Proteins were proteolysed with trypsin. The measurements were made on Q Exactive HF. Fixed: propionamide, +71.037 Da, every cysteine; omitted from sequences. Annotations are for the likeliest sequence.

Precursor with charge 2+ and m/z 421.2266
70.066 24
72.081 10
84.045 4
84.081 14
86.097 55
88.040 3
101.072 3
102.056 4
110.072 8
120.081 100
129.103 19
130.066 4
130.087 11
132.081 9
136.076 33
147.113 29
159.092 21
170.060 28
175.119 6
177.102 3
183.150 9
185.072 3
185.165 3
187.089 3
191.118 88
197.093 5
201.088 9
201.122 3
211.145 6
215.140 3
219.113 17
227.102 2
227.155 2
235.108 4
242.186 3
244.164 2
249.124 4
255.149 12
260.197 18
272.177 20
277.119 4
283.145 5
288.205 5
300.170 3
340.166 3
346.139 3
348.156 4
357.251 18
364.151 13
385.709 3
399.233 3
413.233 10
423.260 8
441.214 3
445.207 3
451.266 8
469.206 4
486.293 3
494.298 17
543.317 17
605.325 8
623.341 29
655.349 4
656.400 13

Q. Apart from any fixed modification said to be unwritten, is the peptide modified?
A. No modification to report.

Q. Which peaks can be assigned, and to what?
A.
y(1) +K	147.113
y(2) +L	260.197
y(3) +Y	423.260
y(4) +A	494.298
y(5) +E	623.341
y(6)++ +F	385.709
b(2) +AF	219.113
b(3) +E	348.156
y(1)-H2O	129.103
y(1)-NH3	130.087
y(2)-H2O	242.186
y(5)-H2O	605.325
a(2)	191.118
EA internal	201.088
AY internal	235.108
FE-CO internal	249.124
FE internal	277.119
EAY-H2O internal	346.139
EAY internal	364.151
E-H2O immonium	84.045
K-NH3 immonium	84.081
L/I immonium	86.097
E immonium	102.056
F immonium	120.081
Y immonium	136.076

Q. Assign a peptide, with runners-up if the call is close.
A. AFEAYLK, 0.99
Apparently also in the isolation window: WLGEPIK, 2+, precursor 421.74. Ions: b(2) 300.170, y(3) 357.251, y(4) 486.293, y(5) 543.317, y(6) 656.400